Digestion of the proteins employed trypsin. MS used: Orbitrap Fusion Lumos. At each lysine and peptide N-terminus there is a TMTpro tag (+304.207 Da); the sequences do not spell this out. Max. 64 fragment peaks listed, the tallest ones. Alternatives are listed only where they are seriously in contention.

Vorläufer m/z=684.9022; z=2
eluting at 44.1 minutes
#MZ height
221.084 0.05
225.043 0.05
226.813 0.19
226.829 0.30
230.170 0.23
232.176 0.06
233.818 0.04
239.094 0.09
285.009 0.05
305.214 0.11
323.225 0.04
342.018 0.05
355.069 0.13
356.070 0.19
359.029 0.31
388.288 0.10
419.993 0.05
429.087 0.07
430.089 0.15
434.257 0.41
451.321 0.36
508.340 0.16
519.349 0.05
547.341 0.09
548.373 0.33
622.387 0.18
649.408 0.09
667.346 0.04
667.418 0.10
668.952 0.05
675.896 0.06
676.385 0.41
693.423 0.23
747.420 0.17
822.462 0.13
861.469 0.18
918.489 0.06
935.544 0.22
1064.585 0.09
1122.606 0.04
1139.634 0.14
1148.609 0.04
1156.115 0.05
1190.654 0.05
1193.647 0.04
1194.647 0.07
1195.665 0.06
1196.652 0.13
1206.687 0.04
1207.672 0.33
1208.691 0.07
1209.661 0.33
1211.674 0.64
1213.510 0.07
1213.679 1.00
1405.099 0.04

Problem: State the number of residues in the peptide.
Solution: 7 residues long.

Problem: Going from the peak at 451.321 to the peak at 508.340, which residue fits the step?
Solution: Here the gap is 57.019, a match for glycine (G) with its residue mass of 57.021.

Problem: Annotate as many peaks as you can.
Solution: y1 +K (451.321) | y2 +G (508.340) | y3 +N (622.387) | y4 +A (693.423) | y5 +E (822.462) | y6 +L (935.544) | b1 +E (434.257) | b2 +L (547.341) | b3 +E (676.385) | b4 +A (747.420) | b5 +N (861.469) | b6 +G (918.489) | a2 (519.349) | p-18(2+) (675.896) | intact tag (305.214)

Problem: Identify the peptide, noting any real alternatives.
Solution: ELEANGK
Confidence: very high

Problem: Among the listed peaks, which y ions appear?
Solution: y1, y2, y3, y4, y5 and y6.

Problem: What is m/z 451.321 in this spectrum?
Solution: m/z 451.321, ion y1, the last residue (K), charge 1+.

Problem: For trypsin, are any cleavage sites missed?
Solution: Missed cleavages: none.

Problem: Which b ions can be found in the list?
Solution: b1, b2, b3, b4, b5 and b6.